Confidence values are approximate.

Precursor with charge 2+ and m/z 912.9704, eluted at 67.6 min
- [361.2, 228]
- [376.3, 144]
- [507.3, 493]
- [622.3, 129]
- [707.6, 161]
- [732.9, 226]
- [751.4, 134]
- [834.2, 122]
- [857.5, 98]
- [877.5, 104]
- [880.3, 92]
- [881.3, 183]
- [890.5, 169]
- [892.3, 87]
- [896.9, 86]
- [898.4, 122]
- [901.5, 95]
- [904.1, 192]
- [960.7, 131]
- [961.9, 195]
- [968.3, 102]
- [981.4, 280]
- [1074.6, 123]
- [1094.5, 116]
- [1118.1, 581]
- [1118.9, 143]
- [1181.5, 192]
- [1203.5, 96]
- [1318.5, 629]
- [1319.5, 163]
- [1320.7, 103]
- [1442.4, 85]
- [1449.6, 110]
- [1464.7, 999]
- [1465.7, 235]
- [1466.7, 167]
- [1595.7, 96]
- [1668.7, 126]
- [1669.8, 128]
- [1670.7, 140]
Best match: [TMT6plex]-MPWSITEEDMK[TMT6plex] - 99%
Precursor error: +3.2 ppm | Matched intensity: 59% | Backbone bonds with an ion: 9 of 10 | Protein match: Exosome complex exonuclease RRP44 (Dis3, Q9CSH3) | Location: 455-465 | Organism: Mus musculus | Measured neutral mass: 1823.926 Da
What each peak is: 1464.7 -> y10, 1318.5 -> b9, 507.3 -> y2, 981.4 -> y6, 1465.7 -> y10 M+1, 361.2 -> b1, 732.9 -> y10^2, 904.1 -> p-18^2, 1181.5 -> y8, 1319.5 -> b9 M+1, 376.3 -> y1, 751.4 -> y4, 622.3 -> y3, 1074.6 -> b7, 1094.5 -> y7, 1449.6 -> b10, 1203.5 -> b8, 880.3 -> y5

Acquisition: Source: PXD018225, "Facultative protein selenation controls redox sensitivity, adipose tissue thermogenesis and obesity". The specimen is from Mus musculus. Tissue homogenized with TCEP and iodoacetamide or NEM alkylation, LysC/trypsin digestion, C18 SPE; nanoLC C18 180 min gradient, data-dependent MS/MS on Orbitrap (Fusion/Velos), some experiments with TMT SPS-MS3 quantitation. Digestion enzyme: trypsin. Acquisition details: instrument LTQ Orbitrap Velos, fragmentation CID. Expect fragment mass errors of up to 0.5 m/z.